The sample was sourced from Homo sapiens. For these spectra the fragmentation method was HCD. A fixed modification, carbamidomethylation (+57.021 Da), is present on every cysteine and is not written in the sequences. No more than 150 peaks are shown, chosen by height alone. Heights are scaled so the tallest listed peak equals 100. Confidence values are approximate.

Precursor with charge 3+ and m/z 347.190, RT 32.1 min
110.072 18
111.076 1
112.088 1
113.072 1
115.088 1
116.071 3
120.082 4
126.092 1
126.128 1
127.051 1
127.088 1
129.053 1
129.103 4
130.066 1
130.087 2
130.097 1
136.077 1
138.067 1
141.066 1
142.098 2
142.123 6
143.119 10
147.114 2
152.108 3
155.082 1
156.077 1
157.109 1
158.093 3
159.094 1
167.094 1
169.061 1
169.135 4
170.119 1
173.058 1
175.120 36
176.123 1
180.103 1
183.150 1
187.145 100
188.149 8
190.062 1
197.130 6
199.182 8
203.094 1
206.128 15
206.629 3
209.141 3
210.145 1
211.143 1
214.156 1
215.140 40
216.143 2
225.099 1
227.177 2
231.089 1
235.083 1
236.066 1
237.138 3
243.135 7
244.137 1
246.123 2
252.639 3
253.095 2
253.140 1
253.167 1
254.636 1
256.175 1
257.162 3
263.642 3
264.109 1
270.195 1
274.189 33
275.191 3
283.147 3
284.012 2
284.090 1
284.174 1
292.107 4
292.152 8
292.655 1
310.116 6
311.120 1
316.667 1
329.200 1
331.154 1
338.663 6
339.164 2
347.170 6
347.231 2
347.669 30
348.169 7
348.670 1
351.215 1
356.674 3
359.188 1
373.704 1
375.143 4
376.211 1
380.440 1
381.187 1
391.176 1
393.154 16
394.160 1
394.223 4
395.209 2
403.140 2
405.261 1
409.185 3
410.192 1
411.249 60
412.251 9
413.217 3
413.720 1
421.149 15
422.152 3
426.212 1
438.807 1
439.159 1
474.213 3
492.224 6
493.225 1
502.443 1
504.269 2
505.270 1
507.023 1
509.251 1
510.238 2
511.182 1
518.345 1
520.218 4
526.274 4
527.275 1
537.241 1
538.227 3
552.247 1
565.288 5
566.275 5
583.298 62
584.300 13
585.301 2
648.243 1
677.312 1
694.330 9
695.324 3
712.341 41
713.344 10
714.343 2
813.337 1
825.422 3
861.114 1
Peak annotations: 110.072 H immonium; 111.076 H immonium isotope; 112.088 R-17 immonium; 157.109 y1-18; 158.093 y1-17; 173.058 internal GD; 175.120 y1; 176.123 y1 isotope; 187.145 a2; 188.149 a2 isotope; 197.130 b2-18; 199.182 internal LL-28; 206.128 y3(2+); 206.629 y3(2+) isotope; 209.141 internal HV-28; 210.145 internal HV-28 isotope; 215.140 b2; 216.143 b2 isotope; 225.099 internal DH-28; 227.177 internal LL; 237.138 internal HV; 243.135 internal LE; 244.137 internal LE isotope; 253.095 internal DH; 254.636 y4-18(2+); 257.162 y2-17; 263.642 y4(2+); 274.189 y2; 275.191 y2 isotope; 283.147 y5-18(2+); 292.152 y5(2+); 292.655 y5(2+) isotope; 310.116 internal GDH; 311.120 internal GDH isotope; 356.674 y6(2+); 394.223 y3-17; 409.185 internal GDHV; 410.192 internal GDHV isotope; 411.249 y3; 412.251 y3 isotope; 413.217 y7(2+); 413.720 y7(2+) isotope; 439.159 internal EGDH; 509.251 y4-17; 526.274 y4; 527.275 y4 isotope; 565.288 y5-18; 566.275 y5-17; 583.298 y5; 584.300 y5 isotope; 585.301 y5 2nd isotope; 694.330 y6-18; 712.341 y6; 713.344 y6 isotope; 714.343 y6 2nd isotope; 825.422 y7
Ranked matches:
  TLLEGDHVR, firm
Matched intensity: 73% | Cleavages seen: 7 of 8 | Protein match: Cold shock domain-containing protein E1 (CSDE1, O75534) | Position in protein: 309-317 | Protein's organism: Homo sapiens | Neutral mass: 1038.548 Da